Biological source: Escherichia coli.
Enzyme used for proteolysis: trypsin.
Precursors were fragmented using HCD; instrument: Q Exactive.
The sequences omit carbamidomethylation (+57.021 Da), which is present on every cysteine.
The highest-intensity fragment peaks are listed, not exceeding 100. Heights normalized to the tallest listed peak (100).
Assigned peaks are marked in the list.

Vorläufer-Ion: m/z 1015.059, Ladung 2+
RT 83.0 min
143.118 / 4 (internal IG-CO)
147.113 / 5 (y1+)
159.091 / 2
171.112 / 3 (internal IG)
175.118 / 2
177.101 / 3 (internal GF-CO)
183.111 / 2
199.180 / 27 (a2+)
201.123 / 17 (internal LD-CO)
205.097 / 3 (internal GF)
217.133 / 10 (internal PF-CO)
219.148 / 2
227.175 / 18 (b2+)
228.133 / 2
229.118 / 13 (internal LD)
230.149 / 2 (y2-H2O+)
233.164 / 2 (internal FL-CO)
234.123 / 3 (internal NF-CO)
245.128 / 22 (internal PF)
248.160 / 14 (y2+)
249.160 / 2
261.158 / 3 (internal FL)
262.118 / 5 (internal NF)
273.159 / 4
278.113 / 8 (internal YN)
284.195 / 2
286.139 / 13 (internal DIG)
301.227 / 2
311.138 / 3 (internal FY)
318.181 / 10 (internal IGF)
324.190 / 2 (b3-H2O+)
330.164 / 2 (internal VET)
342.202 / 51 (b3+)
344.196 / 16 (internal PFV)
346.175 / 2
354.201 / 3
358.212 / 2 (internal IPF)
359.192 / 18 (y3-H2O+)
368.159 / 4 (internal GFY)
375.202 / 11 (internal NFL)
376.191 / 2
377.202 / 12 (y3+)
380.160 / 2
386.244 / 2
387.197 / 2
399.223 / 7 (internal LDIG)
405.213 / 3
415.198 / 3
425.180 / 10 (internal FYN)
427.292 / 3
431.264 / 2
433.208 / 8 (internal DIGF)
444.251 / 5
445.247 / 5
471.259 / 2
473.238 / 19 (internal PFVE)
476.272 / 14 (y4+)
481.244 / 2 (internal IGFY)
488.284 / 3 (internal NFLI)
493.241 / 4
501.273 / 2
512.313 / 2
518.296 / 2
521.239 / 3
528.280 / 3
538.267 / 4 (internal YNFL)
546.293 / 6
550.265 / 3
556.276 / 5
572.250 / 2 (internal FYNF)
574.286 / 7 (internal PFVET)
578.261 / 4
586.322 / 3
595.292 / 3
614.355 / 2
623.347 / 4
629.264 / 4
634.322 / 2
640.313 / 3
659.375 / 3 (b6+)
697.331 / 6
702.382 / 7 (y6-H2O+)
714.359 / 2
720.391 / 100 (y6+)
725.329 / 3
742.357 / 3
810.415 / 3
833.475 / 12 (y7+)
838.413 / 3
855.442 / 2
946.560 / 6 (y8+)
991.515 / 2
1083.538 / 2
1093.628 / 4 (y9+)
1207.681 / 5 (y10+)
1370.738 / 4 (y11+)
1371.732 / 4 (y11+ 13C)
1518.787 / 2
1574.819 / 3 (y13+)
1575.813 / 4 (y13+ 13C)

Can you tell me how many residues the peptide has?
Peptide length = 17 residues.

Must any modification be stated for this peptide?
Negative.

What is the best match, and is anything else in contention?
- LLDIGFYNFLIPFVETK 99%

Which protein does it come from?
5-keto-4-deoxy-D-glucarate aldolase (garL, Q8XAE3), residues 87 to 103.

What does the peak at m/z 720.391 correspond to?
It is y6+ at m/z 720.391: the last 6 residues (PFVETK), charge 1+.